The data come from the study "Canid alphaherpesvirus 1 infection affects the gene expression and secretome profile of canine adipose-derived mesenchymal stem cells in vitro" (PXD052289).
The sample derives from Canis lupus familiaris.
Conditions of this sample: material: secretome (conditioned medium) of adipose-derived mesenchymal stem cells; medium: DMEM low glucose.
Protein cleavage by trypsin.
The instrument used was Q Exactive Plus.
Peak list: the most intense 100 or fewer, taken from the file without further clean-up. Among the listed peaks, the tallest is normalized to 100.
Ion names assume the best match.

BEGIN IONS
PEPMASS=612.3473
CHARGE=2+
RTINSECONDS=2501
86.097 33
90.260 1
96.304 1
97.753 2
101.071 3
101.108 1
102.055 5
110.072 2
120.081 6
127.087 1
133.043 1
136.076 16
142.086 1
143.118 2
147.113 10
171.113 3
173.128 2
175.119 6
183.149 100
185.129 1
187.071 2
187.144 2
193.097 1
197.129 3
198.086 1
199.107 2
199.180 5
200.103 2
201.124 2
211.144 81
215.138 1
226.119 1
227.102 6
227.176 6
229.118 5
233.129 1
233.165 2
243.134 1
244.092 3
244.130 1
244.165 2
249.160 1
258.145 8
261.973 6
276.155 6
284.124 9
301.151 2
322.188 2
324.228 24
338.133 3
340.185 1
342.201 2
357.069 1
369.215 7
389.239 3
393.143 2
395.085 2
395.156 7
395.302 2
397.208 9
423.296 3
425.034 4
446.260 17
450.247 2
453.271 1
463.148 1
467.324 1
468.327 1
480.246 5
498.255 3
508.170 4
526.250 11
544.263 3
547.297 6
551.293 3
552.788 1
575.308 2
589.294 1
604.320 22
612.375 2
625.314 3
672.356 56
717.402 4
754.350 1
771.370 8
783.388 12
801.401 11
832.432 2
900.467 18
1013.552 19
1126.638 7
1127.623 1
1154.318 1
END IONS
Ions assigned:
- 147.113: y1
- 276.155: y2
- 389.239: y3
- 446.260: y4
- 575.308: y5
- 672.356: y6
- 801.401: y7
- 900.467: y8
- 1013.552: y9
- 1126.638: y10
- 211.144: b2
- 324.228: b3
- 423.296: b4
- 258.145: y2-H2O
- 783.388: y7-H2O
- 183.149: a2
- 395.302: a4
- 143.118: GL-CO internal
- 171.113: GL internal
- 187.071: EG internal
- 199.107: EP-CO internal
- 199.180: LL-CO internal
- 201.124: VE-CO internal
- 215.138: LE-CO internal
- 227.102: EP internal
- 227.176: LL internal
- 229.118: VE internal
- 243.134: LE internal
- 284.124: PEG internal
- 342.201: LVE internal
- 397.208: PEGL internal
- 526.250: PEGLE internal
- 86.097: immonium L/I
- 101.108: immonium K
- 102.055: immonium E
Hits:
#1 PLLVEPEGLEK [probable, 85%]
#2 PLLVEPEGIEK [outside chance, 15%]
The I/L forms fit the peaks equally well.
Modified residues: none
Chemical formula: C56H94N12O18
Monoisotopic mass: 1222.6809 Da
Precursor mass error: -0.7 ppm
Share of listed intensity explained: 73%
Backbone bonds with an ion: 10 of 10